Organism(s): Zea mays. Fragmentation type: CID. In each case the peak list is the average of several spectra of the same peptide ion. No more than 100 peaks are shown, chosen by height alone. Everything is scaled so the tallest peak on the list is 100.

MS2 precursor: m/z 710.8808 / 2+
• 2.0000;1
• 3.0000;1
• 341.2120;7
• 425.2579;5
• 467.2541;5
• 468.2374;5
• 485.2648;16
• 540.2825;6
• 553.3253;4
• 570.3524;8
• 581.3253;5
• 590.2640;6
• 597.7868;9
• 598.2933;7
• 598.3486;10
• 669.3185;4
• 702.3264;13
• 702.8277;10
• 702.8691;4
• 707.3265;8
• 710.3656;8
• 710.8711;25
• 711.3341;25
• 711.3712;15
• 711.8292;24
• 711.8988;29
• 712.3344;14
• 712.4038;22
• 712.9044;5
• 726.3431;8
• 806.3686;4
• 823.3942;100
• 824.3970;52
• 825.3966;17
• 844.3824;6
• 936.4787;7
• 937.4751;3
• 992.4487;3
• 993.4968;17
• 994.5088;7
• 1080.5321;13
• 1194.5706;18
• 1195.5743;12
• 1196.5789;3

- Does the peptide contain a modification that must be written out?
  None to report.

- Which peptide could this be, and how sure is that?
  IINSGLPGEDHLR
Match confidence: 99%
Close rivals: -

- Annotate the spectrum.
  341.2120	b_3
425.2579	y_3
467.2541	b_5-H2O
468.2374	b_5-NH3
485.2648	b_5
540.2825	y_4
570.3524	a_6
581.3253	b_6-NH3
597.7868	y_11^2
598.2933	y_11^2 13C
598.3486	b_6
669.3185	y_5
710.8711	parent^2
711.3712	parent^2 13C
726.3431	y_6
806.3686	y_7-NH3
823.3942	y_7
824.3970	y_7 13C
825.3966	y_7 13C2
936.4787	y_8
937.4751	y_8 13C
993.4968	y_9
994.5088	y_9 13C
1080.5321	y_10
1194.5706	y_11
1195.5743	y_11 13C
1196.5789	y_11 13C2